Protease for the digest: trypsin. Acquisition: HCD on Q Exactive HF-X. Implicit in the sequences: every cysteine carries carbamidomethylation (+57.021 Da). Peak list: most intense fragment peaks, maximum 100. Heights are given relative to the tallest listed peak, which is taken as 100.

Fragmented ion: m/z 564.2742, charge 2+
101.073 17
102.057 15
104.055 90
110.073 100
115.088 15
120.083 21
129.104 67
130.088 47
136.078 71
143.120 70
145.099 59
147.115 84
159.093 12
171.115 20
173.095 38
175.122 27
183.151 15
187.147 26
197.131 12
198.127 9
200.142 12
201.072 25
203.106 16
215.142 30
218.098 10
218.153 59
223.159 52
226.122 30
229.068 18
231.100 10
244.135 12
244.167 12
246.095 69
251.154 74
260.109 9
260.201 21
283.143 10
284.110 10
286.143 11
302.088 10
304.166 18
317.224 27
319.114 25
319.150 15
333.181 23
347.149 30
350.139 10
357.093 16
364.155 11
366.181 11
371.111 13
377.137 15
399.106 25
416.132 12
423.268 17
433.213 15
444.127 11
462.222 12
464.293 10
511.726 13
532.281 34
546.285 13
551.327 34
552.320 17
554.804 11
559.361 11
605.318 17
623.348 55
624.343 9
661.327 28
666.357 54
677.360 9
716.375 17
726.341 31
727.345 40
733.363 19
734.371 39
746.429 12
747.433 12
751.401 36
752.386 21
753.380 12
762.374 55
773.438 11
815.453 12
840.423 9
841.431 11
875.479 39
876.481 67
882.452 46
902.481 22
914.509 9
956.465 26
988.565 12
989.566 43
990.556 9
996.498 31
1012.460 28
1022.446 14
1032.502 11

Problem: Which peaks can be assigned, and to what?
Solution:
mz,ion
147.115,y1 +K
260.201,y2 +L
423.268,y3 +Y
623.348,y5 +AE
882.452,y7 +MQ
996.498,y8 +N
246.095,b2 +MN
377.137,b3 +M
129.104,y1-H2O
130.088,y1-NH3
433.213,y7-NH3++
229.068,b2-NH3
218.098,a2
364.155,internal AEY
101.073,imm Q
102.057,imm E
104.055,imm M
136.078,imm Y

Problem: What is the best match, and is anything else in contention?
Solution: MNMQAEYLK
Posterior probability: 99%

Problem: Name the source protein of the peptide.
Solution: DNA polymerase III clamp loader delta' subunit (holB, A0A2X0Q3U7, Brochothrix thermosphacta), residues 1 to 9.